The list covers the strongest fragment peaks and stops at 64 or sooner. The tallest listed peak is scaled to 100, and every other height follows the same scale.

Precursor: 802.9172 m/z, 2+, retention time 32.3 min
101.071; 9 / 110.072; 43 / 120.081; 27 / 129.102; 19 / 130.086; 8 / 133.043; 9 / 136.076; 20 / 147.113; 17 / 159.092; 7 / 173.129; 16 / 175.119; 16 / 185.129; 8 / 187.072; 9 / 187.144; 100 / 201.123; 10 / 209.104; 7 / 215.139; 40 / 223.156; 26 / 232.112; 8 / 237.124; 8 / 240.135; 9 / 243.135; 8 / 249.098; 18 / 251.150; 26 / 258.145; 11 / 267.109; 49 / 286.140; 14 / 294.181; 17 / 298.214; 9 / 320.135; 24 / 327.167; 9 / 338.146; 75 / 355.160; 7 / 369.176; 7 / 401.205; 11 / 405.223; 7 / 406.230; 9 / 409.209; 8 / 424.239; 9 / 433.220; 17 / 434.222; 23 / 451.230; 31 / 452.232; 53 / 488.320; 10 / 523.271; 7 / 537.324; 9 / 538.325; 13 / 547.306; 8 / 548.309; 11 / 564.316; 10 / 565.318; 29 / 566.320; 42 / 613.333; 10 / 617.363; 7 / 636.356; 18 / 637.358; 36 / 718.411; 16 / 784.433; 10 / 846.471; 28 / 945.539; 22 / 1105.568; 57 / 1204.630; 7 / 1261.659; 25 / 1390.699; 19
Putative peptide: TIEGVC[Carbamidomethyl]VQTETVLR [99%]
Modifications: carbamidomethylation on C6
Error: -2.6 ppm
Bond coverage: 10 of 13
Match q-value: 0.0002
Organism: Saccharomyces cerevisiae
Peak labels: 101.07 imm. Q; 133.04 imm. C(cam); 175.12 y1; 187.14 a2; 215.14 b2; 286.14 int. EGV; 401.21 b4; 488.32 y4; 617.36 y5; 718.41 y6; 846.47 y7; 945.54 y8; 1105.57 y9; 1204.63 y10; 1261.66 y11; 1390.70 y12

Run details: Taxon: Saccharomyces cerevisiae. Sample details: material: affinity-purified protein complexes from cell lysate; medium: YPD rich medium; time: grown to OD600 1.0; extract: anti-FLAG or IgG bead affinity purification, on-bead trypsin digest. The digestion used trypsin. Mass spectrometer: Q Exactive HF. Fragmentation method: HCD.